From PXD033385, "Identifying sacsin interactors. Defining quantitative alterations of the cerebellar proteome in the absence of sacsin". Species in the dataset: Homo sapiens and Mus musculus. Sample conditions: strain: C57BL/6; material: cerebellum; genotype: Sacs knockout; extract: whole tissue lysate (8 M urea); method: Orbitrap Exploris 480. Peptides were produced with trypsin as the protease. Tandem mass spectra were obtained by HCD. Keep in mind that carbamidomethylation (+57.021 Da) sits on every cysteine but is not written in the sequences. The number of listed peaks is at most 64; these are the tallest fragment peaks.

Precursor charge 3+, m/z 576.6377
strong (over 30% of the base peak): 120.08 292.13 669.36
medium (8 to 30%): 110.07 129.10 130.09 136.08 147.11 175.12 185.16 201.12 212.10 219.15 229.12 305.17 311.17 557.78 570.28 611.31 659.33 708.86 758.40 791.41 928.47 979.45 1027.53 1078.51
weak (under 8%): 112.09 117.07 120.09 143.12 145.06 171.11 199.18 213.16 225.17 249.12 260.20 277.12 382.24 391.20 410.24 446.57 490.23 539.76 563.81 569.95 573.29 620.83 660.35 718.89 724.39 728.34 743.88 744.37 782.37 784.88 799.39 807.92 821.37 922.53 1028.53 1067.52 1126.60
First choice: SGFVPNVVHSSEEVIK
Confidence: secure, 99%
Calculated monoisotopic mass: 1726.8890 Da; Matched intensity: 59%; Cleavages seen: 10 of 15; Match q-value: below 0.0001; Precursor neutral mass: 1726.891 Da
Fragment ions: 120.08 (immonium F) | 669.36 (y12++) | 292.13 (b3) | 928.47 (y8) | 311.17 (internal-VPN) | 147.11 (y1) | 1027.53 (y9) | 129.10 (y1-H2O) | 212.10 (internal-PN) | 791.41 (y7) | 110.07 (immonium H) | 201.12 (internal-EV-CO) | 130.09 (y1-NH3) | 185.16 (internal-VI-CO) | 229.12 (internal-EV) | 260.20 (y2) | 213.16 (internal-VI) | 145.06 (b2) | 117.07 (a2) | 620.83 (y11++) | 391.20 (b4) | 718.89 (y13++) | 563.81 (y10++) | 410.24 (internal-VPNV) | 1126.60 (y10) | 660.35 (y12-H2O++)